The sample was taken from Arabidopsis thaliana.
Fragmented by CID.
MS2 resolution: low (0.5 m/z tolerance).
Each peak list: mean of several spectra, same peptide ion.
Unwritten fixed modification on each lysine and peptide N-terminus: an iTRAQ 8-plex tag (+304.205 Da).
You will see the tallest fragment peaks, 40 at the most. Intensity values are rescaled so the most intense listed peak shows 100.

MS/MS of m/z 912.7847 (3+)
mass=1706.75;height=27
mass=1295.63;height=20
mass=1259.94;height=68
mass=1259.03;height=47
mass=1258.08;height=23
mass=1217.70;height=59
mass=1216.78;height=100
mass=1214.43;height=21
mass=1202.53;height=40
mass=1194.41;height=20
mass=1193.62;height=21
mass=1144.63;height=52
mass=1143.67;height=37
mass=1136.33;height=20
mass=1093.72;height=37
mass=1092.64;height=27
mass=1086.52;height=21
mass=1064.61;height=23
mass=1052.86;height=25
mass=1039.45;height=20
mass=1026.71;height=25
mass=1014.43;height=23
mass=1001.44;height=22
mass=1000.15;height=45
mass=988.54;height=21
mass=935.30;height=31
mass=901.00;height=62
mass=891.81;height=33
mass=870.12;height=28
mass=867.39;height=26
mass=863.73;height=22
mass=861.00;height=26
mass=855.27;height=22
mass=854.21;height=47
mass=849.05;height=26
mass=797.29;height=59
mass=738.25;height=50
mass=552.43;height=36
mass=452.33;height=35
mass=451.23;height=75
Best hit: FIMDEVYDM[+15.9949]ELYEWTK
Probability: 90%
Also possible: FIM[+15.9949]DEVYDMELYEWTK (5%)
The doubt is over which residue is modified.
PTMs: oxidation on M9; Explained intensity: 36%
What each peak is (best match): 451.23 is y1 | 552.43 is y2 | 738.25 is y3 | 867.39 is y4 | 1086.52 is y14 2+ | 1039.45 is b6 | 1202.53 is b7 | 797.29 is b10 2+ | 1706.75 is b11 | 854.21 is b11 2+ | 935.30 is b12 2+ | 1000.15 is b13 2+ | 1143.67 is y6 or b15 2+